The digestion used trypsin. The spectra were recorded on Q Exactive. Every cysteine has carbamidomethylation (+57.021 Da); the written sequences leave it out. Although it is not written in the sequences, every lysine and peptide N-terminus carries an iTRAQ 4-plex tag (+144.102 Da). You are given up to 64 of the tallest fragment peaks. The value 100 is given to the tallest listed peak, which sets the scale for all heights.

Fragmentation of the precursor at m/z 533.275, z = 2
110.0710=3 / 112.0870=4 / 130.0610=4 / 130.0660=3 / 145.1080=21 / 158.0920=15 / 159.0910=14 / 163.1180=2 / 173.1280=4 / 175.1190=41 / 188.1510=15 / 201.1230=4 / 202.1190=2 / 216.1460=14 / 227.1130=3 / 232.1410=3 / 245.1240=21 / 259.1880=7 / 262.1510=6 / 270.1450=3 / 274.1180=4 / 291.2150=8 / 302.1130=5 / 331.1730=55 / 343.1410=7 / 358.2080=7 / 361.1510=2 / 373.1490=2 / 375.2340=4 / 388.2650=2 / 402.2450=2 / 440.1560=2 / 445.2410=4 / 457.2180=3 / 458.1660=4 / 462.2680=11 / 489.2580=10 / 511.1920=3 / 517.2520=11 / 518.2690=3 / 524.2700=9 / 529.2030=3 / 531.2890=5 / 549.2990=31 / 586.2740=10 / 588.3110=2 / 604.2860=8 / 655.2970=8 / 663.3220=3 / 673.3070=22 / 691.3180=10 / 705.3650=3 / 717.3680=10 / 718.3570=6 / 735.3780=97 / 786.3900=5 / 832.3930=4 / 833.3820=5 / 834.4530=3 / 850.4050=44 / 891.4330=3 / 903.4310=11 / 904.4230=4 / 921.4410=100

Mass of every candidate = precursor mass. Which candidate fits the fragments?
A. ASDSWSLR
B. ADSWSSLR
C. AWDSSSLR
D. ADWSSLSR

Candidate D.

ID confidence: secure, 99%
Matched peaks: 112.0870 = imm. R-NH3; 145.1080 = cleaved tag; 158.0920 = y1-NH3; 159.0910 = imm. W; 173.1280 = internal SL-CO; 175.1190 = y1; 188.1510 = a1; 201.1230 = internal SL; 216.1460 = b1; 245.1240 = y2-NH3; 262.1510 = y2; 274.1180 = internal WS; 302.1130 = internal DW; 331.1730 = b2; 343.1410 = internal WSS-H2O; 358.2080 = y3-NH3; 361.1510 = internal WSS; 375.2340 = y3; 445.2410 = y4-NH3; 462.2680 = y4; 489.2580 = a3; 517.2520 = b3; 524.2700 = p-H2O++; 531.2890 = y5-H2O; 549.2990 = y5; 586.2740 = b4-H2O; 604.2860 = b4; 663.3220 = a5; 673.3070 = b5-H2O; 691.3180 = b5; 717.3680 = y6-H2O; 718.3570 = y6-NH3; 735.3780 = y6; 786.3900 = b6-H2O; 832.3930 = y7-H2O; 833.3820 = y7-NH3; 850.4050 = y7; 891.4330 = b7